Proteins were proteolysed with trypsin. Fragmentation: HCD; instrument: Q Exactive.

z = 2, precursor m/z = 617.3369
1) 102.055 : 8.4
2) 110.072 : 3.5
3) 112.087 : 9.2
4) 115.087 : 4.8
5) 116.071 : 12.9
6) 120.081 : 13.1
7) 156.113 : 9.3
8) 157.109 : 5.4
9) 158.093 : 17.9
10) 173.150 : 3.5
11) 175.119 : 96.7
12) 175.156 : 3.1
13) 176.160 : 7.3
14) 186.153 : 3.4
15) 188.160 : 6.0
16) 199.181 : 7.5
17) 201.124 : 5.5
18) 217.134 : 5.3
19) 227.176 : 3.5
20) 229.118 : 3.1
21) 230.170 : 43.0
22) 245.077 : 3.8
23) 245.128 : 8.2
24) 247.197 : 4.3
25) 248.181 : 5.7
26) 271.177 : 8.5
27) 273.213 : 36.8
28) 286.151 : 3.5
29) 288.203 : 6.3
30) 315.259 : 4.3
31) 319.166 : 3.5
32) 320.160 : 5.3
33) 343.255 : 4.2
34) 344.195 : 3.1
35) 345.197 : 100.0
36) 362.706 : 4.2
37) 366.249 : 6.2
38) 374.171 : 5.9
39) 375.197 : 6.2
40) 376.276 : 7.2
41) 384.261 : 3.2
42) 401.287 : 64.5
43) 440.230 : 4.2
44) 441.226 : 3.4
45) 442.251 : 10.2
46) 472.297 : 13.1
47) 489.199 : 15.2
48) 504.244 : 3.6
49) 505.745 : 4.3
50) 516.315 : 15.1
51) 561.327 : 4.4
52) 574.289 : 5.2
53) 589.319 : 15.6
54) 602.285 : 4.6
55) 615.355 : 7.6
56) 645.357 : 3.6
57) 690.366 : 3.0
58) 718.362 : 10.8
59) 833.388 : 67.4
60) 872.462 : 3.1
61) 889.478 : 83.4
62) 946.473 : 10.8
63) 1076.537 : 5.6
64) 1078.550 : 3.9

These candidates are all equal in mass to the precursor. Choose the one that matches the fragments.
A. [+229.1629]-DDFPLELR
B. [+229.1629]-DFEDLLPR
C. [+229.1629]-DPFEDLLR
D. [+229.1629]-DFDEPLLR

Option C, [+229.1629]-DPFEDLLR.

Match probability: 99%
Fragment annotation: 175.119 [y1]; 288.203 [y2]; 401.287 [y3]; 516.315 [y4]; 645.357 [y5]; 889.478 [y7]; 345.197 [b1]; 442.251 [b2]; 589.319 [b3]; 718.362 [b4]; 833.388 [b5]; 946.473 [b6]; 157.109 [y1-H2O]; 158.093 [y1-NH3]; 271.177 [y2-NH3]; 384.261 [y3-NH3]; 561.327 [a3]; 690.366 [a4]; 199.181 [int. LL-CO]; 201.124 [int. DL-CO]; 217.134 [int. PF-CO]; 227.176 [int. LL]; 229.118 [int. DL]; 245.077 [int. ED]; 245.128 [int. PF]; 374.171 [int. PFE]; 489.199 [int. PFED]; 602.285 [int. PFEDL]; 102.055 [imm(E)]; 112.087 [imm(R-NH3)]; 120.081 [imm(F)]; 230.170 [tag ion]